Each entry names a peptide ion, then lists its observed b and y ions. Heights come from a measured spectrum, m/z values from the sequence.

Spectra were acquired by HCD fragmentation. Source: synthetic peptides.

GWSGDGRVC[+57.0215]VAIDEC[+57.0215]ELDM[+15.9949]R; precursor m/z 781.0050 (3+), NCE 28
175.119/46.00 y1
244.108/52.98 b2
322.154/37.01 y2
331.140/10.00 b3
437.181/37.01 y3
488.209/14.00 b9 2+
537.743/14.00 b10 2+
550.265/16.00 y4
573.261/14.00 b11 2+
679.308/21.00 y5
839.339/38.99 y6
968.381/16.00 y7
1005.938/16.00 y17 2+
1049.453/100.00 y18 2+
1083.408/54.00 y8
1145.516/56.01 b11
1196.492/31.01 y9
1267.529/14.00 y10

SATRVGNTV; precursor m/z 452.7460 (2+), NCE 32
118.086/26.00 y1
159.076/31.01 b2
219.134/29.00 y2
260.124/6.00 b3
394.206/4.00 b8 2+
416.225/27.00 b4
515.294/8.00 b5
572.315/21.00 b6
645.368/8.00 y6
686.358/100.00 b7
746.416/74.02 y7
787.406/37.01 b8
817.453/9.00 y8

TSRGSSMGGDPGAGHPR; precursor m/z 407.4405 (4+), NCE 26
175.119/2.00 y1
231.126/5.00 y7 3+
233.630/1.00 y4 2+
269.148/1.00 y5 2+
272.172/12.00 y2
297.659/3.00 y6 2+
346.185/100.00 y7 2+
403.699/5.00 y8 2+
409.231/3.00 y3
432.210/3.00 y9 2+
460.720/26.00 y10 2+
466.252/11.00 y4
468.696/1.00 b10 2+
489.242/5.00 b5
526.241/3.00 y11 2+
537.289/7.00 y5
576.274/29.00 b6
594.311/18.01 y6
691.363/14.00 y7
707.314/6.00 b7
936.384/1.00 b10

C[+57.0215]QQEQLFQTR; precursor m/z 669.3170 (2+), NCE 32
175.119/22.00 y1
276.167/23.00 y2
289.096/58.98 b2
404.225/37.99 y3
417.155/20.00 b3
546.198/13.00 b4
551.294/66.02 y4
664.378/47.00 y5
787.340/5.00 b6
792.436/49.00 y6
921.479/66.02 y7
1049.537/100.00 y8

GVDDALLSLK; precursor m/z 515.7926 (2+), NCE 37
147.113/38.99 y1
157.097/81.98 b2
260.197/29.00 y2
272.124/11.00 b3
347.229/89.99 y3
387.151/2.00 b4
458.188/3.00 b5
460.313/58.01 y4
571.272/1.00 b6
573.397/30.00 y5
644.434/39.99 y6
759.461/29.00 y7
874.488/100.00 y8
884.472/2.00 b9

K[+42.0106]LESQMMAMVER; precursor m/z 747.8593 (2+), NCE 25
175.119/12.00 y1
284.197/74.02 b2
304.162/23.00 y2
403.230/25.00 y3
413.239/52.00 b3
500.271/10.00 b4
534.270/23.00 y4
605.308/30.00 y5
628.330/10.00 b5
736.348/32.01 y6
759.371/9.00 b6
867.389/41.99 y7
890.411/5.00 b7
961.448/6.00 b8
995.447/21.00 y8
1082.479/56.98 y9
1191.557/2.00 b10
1211.522/100.00 y10
1324.606/13.00 y11

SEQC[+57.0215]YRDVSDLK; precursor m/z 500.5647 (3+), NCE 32
147.113/46.00 y1
217.082/35.01 b2
260.197/100.00 y2
345.140/3.00 b3
375.224/3.00 y3
416.730/6.00 y7 2+
462.256/10.00 y4
498.261/12.00 y8 2+
505.171/1.00 b4
561.324/8.00 y5
578.277/28.00 y9 2+
642.306/81.01 y10 2+
676.351/3.00 y6
706.827/14.00 y11 2+
939.362/2.00 b7
995.516/3.00 y8
1240.490/2.00 b10

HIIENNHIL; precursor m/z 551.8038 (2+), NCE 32
132.102/11.00 y1
245.186/5.00 y2
251.150/50.98 b2
364.234/10.00 b3
382.245/9.00 y3
429.714/71.00 b7 2+
486.257/15.00 b8 2+
493.277/4.00 b4
607.320/8.00 b5
721.363/100.00 b6
739.373/8.00 y6
852.457/36.01 y7
858.422/14.00 b7
965.541/11.00 y8
971.506/3.00 b8

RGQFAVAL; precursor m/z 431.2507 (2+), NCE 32
132.102/62.99 y1
203.139/48.00 y2
245.132/1.00 b4 2+
280.651/13.00 b5 2+
342.188/16.00 b3
489.257/46.00 b4
560.294/100.00 b5
659.362/91.02 b6
730.399/37.99 b7

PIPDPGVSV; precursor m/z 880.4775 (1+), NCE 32
205.118/3.00 y2
211.144/14.00 b2
304.187/2.00 y3
361.208/1.00 y4
423.224/7.00 b4
458.261/100.00 y5
573.288/4.00 y6
577.298/2.00 b6
670.341/39.99 y7
676.366/5.00 b7
763.398/2.00 b8
783.425/4.00 y8

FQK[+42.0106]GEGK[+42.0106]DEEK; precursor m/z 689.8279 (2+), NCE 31
147.113/8.00 y1
276.134/36.01 b2
405.198/7.00 y3
446.240/28.00 b3
503.261/2.00 b4
520.225/16.00 y4
552.254/18.01 b9 2+
616.294/6.00 y10 2+
632.304/2.00 b5
690.330/11.00 y5
747.352/37.99 y6
859.431/1.00 b7
876.395/15.00 y7
933.416/100.00 y8
1103.521/95.02 y9
1231.580/1.00 y10